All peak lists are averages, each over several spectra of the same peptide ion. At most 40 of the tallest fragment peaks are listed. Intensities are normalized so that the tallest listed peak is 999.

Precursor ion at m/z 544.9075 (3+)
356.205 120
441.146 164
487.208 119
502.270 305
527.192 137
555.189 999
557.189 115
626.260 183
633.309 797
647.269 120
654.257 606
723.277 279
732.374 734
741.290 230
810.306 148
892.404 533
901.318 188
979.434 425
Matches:
1) GHMN(deam)NVSC(cam)VMFHAK, probability 0.70
2) GHMNN(deam)VSC(cam)VMFHAK, probability 0.30
The fragments leave the site open.
Annotated peaks, assuming the first: b4 = 441.146, internal MFHA = 487.208, y4 = 502.270, a5 = 527.192, b5 = 555.189, a6 = 626.260, y5 = 633.309, b6 = 654.257, b7-H2O = 723.277, y6 = 732.374, b7 = 741.290, y7 = 892.404, b8 = 901.318, y8 = 979.434

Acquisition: Sample species: Zea mays. Ions fragmented via CID.